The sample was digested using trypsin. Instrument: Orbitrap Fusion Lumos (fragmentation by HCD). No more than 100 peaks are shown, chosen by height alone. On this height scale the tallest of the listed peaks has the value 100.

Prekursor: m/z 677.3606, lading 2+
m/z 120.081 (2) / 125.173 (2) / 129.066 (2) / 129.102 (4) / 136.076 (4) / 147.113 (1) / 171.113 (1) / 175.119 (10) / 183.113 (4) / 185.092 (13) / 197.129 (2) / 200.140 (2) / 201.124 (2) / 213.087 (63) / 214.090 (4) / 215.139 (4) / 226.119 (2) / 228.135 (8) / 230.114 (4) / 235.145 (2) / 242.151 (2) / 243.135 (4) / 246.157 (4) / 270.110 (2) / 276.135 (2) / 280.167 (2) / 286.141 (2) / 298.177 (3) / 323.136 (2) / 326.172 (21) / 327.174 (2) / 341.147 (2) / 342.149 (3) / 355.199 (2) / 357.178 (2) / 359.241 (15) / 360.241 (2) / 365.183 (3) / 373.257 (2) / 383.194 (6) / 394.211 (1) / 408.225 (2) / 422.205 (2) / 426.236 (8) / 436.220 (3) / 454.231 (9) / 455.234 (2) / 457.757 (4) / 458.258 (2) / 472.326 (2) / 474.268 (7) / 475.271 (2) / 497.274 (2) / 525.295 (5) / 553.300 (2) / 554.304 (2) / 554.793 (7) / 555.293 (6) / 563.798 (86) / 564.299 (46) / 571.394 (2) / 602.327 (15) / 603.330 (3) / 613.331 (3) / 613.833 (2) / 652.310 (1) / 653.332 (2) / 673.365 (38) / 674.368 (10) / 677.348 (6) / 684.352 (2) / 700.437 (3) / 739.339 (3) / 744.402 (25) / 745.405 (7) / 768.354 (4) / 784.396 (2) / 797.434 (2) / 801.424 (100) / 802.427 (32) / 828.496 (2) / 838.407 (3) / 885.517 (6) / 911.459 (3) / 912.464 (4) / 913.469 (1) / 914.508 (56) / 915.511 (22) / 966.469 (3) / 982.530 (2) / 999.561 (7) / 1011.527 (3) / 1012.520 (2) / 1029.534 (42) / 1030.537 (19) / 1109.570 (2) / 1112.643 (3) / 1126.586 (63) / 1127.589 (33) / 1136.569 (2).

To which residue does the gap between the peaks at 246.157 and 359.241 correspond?
The gap comes to 113.084. The residue that fits is leucine or isoleucine (L/I), residue mass 113.084.

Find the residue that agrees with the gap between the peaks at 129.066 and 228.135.
The peaks are 99.069 apart, matching valine (V) with residue mass 99.068.

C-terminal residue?
Arginine (R).

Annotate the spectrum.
[(129.066, "b2"), (171.113, "int. LG"), (175.119, "y1"), (185.092, "int. PD-CO"), (197.129, "int. VP"), (200.140, "a3"), (213.087, "int. PD"), (214.090, "int. PD isotope"), (228.135, "b3"), (242.151, "int. LGA"), (246.157, "y2"), (286.141, "int. DLG"), (326.172, "int. PDL"), (327.174, "int. PDL isotope"), (357.178, "int. QDL"), (359.241, "y3"), (360.241, "y3 isotope"), (383.194, "int. PDLG"), (422.205, "b5-H2O"), (454.231, "int. PDLGA"), (455.234, "int. PDLGA isotope"), (457.757, "y9 2+"), (458.258, "y9 2+ isotope"), (474.268, "y4"), (475.271, "y4 isotope"), (553.300, "b6"), (554.793, "y11-H2O 2+"), (555.293, "y11-H2O 2+ isotope"), (563.798, "y11 2+"), (564.299, "y11 2+ isotope"), (602.327, "y5"), (603.330, "y5 isotope"), (613.331, "y12 2+"), (613.833, "y12 2+ isotope"), (673.365, "y6"), (674.368, "y6 isotope"), (744.402, "y7"), (745.405, "y7 isotope"), (784.396, "y8-NH3"), (801.424, "y8"), (802.427, "y8 isotope"), (914.508, "y9"), (915.511, "y9 isotope"), (1011.527, "y10-H2O"), (1029.534, "y10"), (1030.537, "y10 isotope"), (1109.570, "y11-NH3"), (1126.586, "y11"), (1127.589, "y11 isotope")]

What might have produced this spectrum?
{"AGVPDLGAAQDLAR": "99%"}
Likely also present: ELLNGQEVVVVR, 2+, precursor 677.89. Ions: b2 243.135, y3 373.257, y4 472.326, y5 571.394, y6 700.437, y7 828.496, y8 885.517, b9 982.530, y9 999.561, y10 1112.643